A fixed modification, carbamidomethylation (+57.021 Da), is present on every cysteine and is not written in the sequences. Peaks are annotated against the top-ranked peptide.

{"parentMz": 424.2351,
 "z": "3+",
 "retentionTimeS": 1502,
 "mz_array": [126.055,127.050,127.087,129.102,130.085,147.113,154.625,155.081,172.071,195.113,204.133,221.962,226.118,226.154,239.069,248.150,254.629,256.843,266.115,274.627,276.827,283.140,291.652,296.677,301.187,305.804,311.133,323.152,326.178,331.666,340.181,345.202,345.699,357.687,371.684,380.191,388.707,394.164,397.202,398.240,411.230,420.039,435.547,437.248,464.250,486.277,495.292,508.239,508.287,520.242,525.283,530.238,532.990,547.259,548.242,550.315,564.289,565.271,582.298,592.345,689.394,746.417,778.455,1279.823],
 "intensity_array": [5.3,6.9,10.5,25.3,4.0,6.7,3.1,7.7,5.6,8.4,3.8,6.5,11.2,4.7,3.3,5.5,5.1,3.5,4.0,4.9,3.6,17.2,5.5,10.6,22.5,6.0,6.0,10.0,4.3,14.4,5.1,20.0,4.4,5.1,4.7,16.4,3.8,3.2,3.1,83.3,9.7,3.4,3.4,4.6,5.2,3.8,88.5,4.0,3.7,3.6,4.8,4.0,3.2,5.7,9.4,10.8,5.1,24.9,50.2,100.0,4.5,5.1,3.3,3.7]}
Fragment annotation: [(147.113, "y1"), (204.133, "y2"), (301.187, "y3"), (398.240, "y4"), (495.292, "y5"), (248.150, "y5 2+"), (592.345, "y6"), (296.677, "y6 2+"), (689.394, "y7"), (345.202, "y7 2+"), (746.417, "y8"), (550.315, "y11 2+"), (172.071, "b2"), (525.283, "b5"), (582.298, "b6"), (291.652, "b6 2+"), (340.181, "b7 2+"), (388.707, "b8 2+"), (129.102, "y1-H2O"), (130.085, "y1-NH3"), (283.140, "b3-NH3"), (380.191, "b4-NH3"), (254.629, "b5-NH3 2+"), (564.289, "b6-H2O"), (565.271, "b6-NH3"), (331.666, "b7-NH3 2+"), (127.087, "GP-CO internal"), (155.081, "GP internal"), (195.113, "PP internal"), (226.118, "PQ internal"), (226.154, "KP internal")]
Likeliest peptide: GNKPQGPPPPPGK (confident)
PTMs: none
Theoretical neutral mass: 1269.6830 Da
Bonds covered: 9 of 12
Source protein: Basic salivary proline-rich protein 1 (PRB1, P04280)
Taxon: Homo sapiens
Precursor neutral mass: 1269.683 Da
Residues the ladder does not order: G1-N2, K3-Q5

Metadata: The sample was taken from Homo sapiens. Method used for fragmentation: HCD.